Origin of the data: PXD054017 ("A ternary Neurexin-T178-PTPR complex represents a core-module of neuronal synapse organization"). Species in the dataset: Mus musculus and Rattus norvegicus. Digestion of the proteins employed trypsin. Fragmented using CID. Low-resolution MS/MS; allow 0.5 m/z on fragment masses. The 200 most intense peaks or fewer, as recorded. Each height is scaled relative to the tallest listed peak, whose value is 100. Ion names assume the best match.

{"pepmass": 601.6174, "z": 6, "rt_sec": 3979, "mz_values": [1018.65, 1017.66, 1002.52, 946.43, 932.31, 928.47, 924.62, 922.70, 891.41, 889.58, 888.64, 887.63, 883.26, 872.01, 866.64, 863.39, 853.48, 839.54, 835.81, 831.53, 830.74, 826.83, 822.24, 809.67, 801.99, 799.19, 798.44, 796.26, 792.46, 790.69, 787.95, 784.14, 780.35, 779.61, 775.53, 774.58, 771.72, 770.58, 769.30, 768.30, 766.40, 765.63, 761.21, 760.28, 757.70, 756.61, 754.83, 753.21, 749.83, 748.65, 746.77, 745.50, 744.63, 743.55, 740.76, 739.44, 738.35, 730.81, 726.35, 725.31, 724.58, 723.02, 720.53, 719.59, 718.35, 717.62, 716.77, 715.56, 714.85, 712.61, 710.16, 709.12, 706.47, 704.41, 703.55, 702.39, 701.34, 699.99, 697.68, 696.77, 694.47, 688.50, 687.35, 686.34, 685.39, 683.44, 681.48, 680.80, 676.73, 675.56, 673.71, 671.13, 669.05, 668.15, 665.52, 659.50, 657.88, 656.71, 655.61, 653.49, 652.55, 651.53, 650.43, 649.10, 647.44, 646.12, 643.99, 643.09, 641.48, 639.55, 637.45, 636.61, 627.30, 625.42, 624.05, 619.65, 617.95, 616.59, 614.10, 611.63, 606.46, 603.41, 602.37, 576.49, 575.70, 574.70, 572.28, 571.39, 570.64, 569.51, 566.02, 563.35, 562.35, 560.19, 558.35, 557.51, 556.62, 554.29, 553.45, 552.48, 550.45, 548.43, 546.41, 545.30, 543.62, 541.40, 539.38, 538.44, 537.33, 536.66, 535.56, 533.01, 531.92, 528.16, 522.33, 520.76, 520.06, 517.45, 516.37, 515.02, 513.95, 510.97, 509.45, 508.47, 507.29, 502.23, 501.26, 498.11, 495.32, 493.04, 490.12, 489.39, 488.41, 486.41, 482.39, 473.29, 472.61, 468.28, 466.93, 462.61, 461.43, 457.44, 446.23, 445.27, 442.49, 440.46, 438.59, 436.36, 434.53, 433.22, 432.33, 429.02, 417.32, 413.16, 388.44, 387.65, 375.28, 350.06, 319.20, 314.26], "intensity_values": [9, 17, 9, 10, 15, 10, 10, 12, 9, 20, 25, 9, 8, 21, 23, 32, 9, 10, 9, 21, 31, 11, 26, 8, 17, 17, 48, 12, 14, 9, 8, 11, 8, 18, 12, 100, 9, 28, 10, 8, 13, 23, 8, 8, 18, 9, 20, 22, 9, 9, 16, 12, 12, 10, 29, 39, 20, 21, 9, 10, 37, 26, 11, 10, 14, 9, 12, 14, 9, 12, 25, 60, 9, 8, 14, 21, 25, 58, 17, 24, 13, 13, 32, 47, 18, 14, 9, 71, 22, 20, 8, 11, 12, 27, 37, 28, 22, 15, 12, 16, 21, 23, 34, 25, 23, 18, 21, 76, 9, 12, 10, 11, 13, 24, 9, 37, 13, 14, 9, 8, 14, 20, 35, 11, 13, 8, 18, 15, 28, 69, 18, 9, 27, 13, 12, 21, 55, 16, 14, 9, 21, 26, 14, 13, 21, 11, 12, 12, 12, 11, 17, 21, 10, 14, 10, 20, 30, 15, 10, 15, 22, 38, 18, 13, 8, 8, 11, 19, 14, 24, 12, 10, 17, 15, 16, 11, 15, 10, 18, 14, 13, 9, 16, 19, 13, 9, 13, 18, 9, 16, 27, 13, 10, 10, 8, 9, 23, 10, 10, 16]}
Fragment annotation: 686.34 (b6) | 665.52 (b11 2+) | 709.12 (b12 2+ +S) | 774.58 (y6 or b13 2+)
Matches: {"KLEDAEKEEEQSMLAMEDEGTVQLPLEGHYR": "very likely, 95%"}
PTMs: none
Theoretical neutral mass: 3603.6709 Da
Precursor error: -2.8 ppm
Bond coverage: 3 of 30
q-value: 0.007
Order taken from the database: K1-E6, K7-Q11, M13-R31